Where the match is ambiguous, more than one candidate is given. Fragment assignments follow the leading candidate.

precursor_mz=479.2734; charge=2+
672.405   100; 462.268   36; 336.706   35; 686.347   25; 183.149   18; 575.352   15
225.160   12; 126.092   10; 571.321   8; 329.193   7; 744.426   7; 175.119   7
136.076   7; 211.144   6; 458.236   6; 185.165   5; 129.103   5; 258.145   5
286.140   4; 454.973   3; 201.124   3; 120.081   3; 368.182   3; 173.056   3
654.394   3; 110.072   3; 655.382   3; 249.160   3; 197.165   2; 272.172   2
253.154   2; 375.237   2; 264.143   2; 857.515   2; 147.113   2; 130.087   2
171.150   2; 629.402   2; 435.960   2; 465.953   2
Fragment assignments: y1 +R = 175.119; y3 +SL = 375.237; y4 +S = 462.268; y5 +I = 575.352; y6 +P = 672.405; y6++ = 336.706; b2 +DG = 173.056; b3 +I = 286.140; y6-H2O = 654.394; y6-NH3 = 655.382; a3 = 258.145; IP-CO internal = 183.149; IS internal = 201.124; IP internal = 211.144
Best hit: DGIPISSLR
Assignment confidence: 0.99
PTMs: none
Calculated monoisotopic mass: 956.5291 Da
Precursor mass error: +3.3 ppm
Matched intensity: 65%
Backbone bonds with an ion: 6 of 8
Source protein: Cyclin-dependent kinase 10 (CDK10, Q15131)
Protein positions: 77-85
Organism: Homo sapiens
Neutral mass: 956.532 Da

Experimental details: organism=Homo sapiens. Digestion enzyme: trypsin. MS2 fragmentation method: HCD.